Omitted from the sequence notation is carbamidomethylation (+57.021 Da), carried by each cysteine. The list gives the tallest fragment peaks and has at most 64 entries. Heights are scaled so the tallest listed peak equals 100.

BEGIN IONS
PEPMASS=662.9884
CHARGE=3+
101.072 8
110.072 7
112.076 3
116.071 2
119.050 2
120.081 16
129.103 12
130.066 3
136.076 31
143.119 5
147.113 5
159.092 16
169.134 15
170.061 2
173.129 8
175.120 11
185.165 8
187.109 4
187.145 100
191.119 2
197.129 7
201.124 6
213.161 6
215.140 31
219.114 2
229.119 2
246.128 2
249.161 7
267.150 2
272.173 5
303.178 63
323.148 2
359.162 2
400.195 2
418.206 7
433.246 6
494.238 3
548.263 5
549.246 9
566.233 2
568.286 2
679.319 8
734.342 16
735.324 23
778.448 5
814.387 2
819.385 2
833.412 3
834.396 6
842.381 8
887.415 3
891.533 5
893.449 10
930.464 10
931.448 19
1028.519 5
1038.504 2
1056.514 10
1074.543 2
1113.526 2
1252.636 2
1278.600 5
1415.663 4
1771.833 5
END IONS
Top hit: TLLDQHGQYPVWMN(deam)QR [98%]
Elemental formula: C88H131N25O26S | Calculated monoisotopic mass: 1985.9418 Da | Share of listed intensity explained: 65% | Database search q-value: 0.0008 | Protein match: Protein LLP homolog (Llph, Q9D945) | Location: 89-104 | Order not shown by the fragments: T1-L2, L3-Q8
Assigned peaks: 175.120 = y(1) | 303.178 = y(2) | 418.206 = y(3) | 549.246 = y(4) | 735.324 = y(5) | 834.396 = y(6) | 931.448 = y(7) | 215.140 = b(2) | 893.449 = b(8) | 1056.514 = b(9) | 1252.636 = b(11) | 400.195 = y(3)-H2O | 197.129 = b(2)-H2O | 1038.504 = b(9)-H2O | 568.286 = b(10)-H2O++ | 187.145 = a(2) | 1028.519 = a(9) | 201.124 = int(LD-CO) | 229.119 = int(LD) | 323.148 = int(QHG) | 494.238 = int(LDQH) | 101.072 = Q immonium | 110.072 = H immonium | 136.076 = Y immonium | 159.092 = W immonium

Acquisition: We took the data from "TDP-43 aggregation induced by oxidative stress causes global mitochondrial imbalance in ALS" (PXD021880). This one is from Mus musculus. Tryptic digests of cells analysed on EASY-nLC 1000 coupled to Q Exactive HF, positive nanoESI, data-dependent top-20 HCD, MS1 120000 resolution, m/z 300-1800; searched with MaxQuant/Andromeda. Proteins were cut into peptides with trypsin. Analysis was carried out on Q Exactive HF. Processing: isotope clusters collapsed and converted to charge 1; other peaks left as measured.